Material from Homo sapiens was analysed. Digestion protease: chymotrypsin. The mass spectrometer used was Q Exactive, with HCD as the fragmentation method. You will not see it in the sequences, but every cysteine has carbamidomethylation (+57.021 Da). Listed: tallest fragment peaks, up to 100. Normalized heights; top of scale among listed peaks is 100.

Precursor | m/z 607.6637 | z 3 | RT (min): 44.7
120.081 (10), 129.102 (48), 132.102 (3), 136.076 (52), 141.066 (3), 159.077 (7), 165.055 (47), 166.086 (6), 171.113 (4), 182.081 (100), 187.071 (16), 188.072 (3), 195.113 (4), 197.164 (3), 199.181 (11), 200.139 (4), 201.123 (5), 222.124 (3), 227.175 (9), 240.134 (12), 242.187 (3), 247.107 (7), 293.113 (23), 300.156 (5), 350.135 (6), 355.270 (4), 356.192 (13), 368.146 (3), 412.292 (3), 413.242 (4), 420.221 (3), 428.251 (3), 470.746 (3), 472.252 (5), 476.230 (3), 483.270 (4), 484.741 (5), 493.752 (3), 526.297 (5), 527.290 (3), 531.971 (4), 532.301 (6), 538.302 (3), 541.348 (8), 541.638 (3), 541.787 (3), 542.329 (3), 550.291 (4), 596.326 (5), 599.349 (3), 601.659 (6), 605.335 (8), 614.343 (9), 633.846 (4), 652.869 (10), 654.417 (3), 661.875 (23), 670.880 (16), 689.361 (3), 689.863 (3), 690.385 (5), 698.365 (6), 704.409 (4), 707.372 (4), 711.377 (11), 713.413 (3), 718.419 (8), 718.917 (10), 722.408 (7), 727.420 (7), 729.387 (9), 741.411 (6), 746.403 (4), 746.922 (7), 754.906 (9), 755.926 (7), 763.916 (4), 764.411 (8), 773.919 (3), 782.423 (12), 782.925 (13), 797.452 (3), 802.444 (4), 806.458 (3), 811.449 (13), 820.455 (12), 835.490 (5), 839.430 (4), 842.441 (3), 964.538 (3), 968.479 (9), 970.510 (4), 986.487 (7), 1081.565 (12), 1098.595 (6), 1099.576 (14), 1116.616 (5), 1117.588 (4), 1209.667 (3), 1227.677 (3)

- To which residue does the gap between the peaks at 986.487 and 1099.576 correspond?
  For a gap of 113.089, the match is leucine or isoleucine (L/I), with residue mass 113.084.

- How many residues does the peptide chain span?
  Residue count: 15.

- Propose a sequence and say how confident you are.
  EKSRLDQELKLIGEY, almost certain, 99%

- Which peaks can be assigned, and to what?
  182.081 [y1 +Y], 368.146 [y3 +GE], 722.408 [y6 +KLI], 835.490 [y7 +L], 964.538 [y8 +E], 782.423 [y13++], 729.387 [b6], 986.487 [b8 +QE], 493.752 [b8++], 1099.576 [b9 +L], 550.291 [b9++], 1227.677 [b10 +K], 614.343 [b10++], 670.880 [b11++ +L], 727.420 [b12++ +I], 755.926 [b13++ +G], 820.455 [b14++ +E], 293.113 [y2-H2O], 350.135 [y3-H2O], 704.409 [y6-H2O], 773.919 [y13-NH3++], 240.134 [b2-H2O], 483.270 [b4-H2O], 711.377 [b6-H2O], 356.192 [b6-H2O++], 839.430 [b7-H2O], 420.221 [b7-H2O++], 968.479 [b8-H2O], 484.741 [b8-H2O++], 1081.565 [b9-H2O], 541.787 [b9-NH3++], 1209.667 [b10-H2O], 605.335 [b10-H2O++], 661.875 [b11-H2O++], 718.419 [b12-H2O++], 718.917 [b12-NH3++], 746.922 [b13-H2O++], 811.449 [b14-H2O++], 601.659 [precursor-H2O+++], 159.077 [int(GE-CO)], 171.113 [int(IG)], 187.071 [int(GE)], 199.181 [int(LI-CO)], 227.175 [int(LI)], 242.187 [int(LK)], 300.156 [int(IGE)], 355.270 [int(LKL)], 412.292 [int(KLIG)], 413.242 [int(LIGE)], 472.252 [int(SRLD)], 136.076 [imm. Y], 782.925 [y13++ 13C]